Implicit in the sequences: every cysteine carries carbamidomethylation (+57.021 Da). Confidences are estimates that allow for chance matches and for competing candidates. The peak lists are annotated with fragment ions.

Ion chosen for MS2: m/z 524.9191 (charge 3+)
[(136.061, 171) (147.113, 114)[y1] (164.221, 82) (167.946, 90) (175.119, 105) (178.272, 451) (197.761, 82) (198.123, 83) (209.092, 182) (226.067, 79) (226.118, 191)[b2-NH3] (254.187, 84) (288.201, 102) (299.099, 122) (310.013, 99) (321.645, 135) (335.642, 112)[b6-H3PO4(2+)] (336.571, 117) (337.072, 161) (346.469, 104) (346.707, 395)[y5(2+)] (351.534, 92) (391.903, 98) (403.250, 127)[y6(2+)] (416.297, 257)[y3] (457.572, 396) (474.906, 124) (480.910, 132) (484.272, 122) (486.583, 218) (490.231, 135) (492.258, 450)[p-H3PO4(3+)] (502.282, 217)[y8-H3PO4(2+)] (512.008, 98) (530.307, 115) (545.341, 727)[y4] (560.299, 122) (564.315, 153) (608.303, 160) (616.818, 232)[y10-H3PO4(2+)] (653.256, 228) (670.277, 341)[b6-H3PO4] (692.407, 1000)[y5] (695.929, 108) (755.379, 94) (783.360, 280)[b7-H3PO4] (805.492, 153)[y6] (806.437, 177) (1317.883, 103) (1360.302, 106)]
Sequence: NKNDS[Phospho]ELFELRK
Confidence: confident
Monoisotopic mass: 1571.7345 Da; Precursor error: +0.6 ppm; Cleavages seen: 5 of 11

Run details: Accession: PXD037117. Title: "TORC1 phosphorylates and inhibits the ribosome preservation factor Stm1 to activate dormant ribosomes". Species in the dataset: Saccharomyces cerevisiae and Homo sapiens. Which instrument? Orbitrap Fusion Lumos.